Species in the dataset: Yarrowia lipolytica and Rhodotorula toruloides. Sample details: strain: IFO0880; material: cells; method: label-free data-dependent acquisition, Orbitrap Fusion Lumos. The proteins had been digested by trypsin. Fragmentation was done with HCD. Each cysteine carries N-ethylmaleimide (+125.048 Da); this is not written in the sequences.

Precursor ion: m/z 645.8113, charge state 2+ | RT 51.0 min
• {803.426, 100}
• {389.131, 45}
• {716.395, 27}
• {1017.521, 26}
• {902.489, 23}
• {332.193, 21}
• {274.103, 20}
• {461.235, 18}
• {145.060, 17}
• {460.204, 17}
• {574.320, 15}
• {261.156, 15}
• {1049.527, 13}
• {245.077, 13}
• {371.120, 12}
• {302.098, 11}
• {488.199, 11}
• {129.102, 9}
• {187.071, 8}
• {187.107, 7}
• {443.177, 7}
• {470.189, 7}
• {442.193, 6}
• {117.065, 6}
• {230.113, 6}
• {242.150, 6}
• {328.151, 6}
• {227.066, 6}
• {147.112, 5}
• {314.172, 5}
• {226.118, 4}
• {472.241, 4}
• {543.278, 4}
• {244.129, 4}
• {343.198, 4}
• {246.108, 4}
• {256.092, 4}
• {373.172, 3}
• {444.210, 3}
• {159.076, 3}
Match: SGEDVSAALEANK (0.99)
Chemical formula: C52H87N15O23
Precursor mass error: -1.5 ppm
Share of listed intensity explained: 90%
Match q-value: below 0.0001
Stretches of unproven order: S1-G2
Interpreted peaks:
• {803.426, 100} <y8>
• {389.131, 45} <b4>
• {716.395, 27} <y7>
• {1017.521, 26} <y10>
• {902.489, 23} <y9>
• {332.193, 21} <y3>
• {274.103, 20} <b3>
• {461.235, 18} <y4>
• {145.060, 17} <b2>
• {460.204, 17} <a5>
• {574.320, 15} <y5>
• {261.156, 15} <y2>
• {1049.527, 13} <n/a>
• {245.077, 13} <int ED>
• {371.120, 12} <b4-H2O>
• {302.098, 11} <int GED>
• {488.199, 11} <b5>
• {129.102, 9} <y1-H2O>
• {187.071, 8} <int GE>
• {187.107, 7} <int VS>
• {443.177, 7} <n/a>
• {470.189, 7} <b5-H2O>
• {442.193, 6} <n/a>
• {117.065, 6} <a2>
• {230.113, 6} <int SAA>
• {242.150, 6} <n/a>
• {328.151, 6} <n/a>
• {227.066, 6} <int ED-H2O>
• {147.112, 5} <y1>
• {314.172, 5} <int ALE>
• {226.118, 4} <n/a>
• {472.241, 4} <n/a>
• {543.278, 4} <n/a>
• {244.129, 4} <y2-NH3>
• {343.198, 4} <int SAAL>
• {246.108, 4} <a3>
• {256.092, 4} <b3-H2O>
• {373.172, 3} <int DVSA>
• {444.210, 3} <y4-NH3>
• {159.076, 3} <int SA>